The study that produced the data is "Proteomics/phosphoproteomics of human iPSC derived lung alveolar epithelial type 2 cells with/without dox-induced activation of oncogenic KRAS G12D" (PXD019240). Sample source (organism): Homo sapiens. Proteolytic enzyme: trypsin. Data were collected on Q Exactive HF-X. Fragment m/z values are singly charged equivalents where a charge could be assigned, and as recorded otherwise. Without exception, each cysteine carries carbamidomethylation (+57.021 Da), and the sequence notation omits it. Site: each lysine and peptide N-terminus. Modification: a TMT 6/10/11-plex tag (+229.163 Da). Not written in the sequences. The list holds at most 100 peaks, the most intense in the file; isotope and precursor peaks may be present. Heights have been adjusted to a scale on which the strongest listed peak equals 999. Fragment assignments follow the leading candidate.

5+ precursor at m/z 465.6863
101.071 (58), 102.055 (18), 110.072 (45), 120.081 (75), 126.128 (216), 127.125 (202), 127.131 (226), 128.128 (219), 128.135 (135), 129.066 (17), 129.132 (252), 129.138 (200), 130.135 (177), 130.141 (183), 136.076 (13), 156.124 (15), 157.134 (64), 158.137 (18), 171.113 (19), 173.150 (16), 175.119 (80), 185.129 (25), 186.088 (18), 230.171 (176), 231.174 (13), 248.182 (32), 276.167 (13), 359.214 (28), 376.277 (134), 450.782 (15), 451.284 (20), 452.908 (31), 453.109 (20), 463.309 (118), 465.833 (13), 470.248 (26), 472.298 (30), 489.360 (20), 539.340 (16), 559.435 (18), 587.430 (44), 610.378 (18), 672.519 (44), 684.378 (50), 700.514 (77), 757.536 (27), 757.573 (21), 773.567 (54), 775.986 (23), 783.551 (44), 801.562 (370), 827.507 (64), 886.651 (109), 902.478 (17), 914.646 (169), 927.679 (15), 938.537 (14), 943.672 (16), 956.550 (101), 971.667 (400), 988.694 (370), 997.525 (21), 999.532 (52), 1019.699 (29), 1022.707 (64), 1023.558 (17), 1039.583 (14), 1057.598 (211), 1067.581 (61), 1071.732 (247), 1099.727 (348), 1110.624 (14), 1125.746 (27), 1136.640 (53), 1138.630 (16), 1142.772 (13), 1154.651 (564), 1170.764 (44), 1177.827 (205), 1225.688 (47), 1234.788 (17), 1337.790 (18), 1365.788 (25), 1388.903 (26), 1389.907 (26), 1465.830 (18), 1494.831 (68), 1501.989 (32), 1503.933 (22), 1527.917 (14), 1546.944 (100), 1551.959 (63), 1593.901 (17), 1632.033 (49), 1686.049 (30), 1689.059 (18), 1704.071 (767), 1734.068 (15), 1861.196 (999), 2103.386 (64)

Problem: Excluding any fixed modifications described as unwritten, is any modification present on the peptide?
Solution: No modification to report.

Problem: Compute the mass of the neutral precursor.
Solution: Neutral mass = 5 × (m/z − 1.00728) = 2323.395 Da.

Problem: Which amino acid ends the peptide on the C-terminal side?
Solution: It is arginine (R).

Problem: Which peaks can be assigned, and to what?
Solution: y1 +R (175.119); y2 +T (276.167); y4 +GH (470.248); y5 +K (827.507); y6 +E (956.550); y7 +T (1057.598); y8 +P (1154.651); y9 +A (1225.688); b1 +K (587.430); b2 +I (700.514); b3 +T (801.562); b4 +I (914.646); b5 +G (971.667); b6 +Q (1099.727); b7 +A (1170.764); y6-H2O (938.537); y7-H2O (1039.583); y8-H2O (1136.640); b3-H2O (783.551); a1 (559.435); a2 (672.519); a3 (773.567); a4 (886.651); a5 (943.672); a6 (1071.732); a7 (1142.772); immonium Q (101.071); immonium E (102.055); immonium H (110.072); tag ion (230.171); tag reporter (126.128); tag reporter (127.125); tag reporter (127.131); tag reporter (128.128); tag reporter (128.135); tag reporter (129.132); tag reporter (129.138); tag reporter (130.135); tag reporter (130.141); tag ion iso1 (231.174)

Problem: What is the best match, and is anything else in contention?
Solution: {"KITIGQAPTEKGHTR": "secure"}

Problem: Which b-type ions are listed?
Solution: b1, b2, b3, b4, b5, b6 and b7.

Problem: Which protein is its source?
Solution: C-1-tetrahydrofolate synthase, cytoplasmic (MTHFD1, P11586), residues 543 to 557.

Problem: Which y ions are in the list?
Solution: y1, y2, y4, y5, y6, y7, y8 and y9.

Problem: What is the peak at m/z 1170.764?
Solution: Ion b7 is the peak at m/z 1170.764: the first 7 residues (KITIGQA), charge 1+.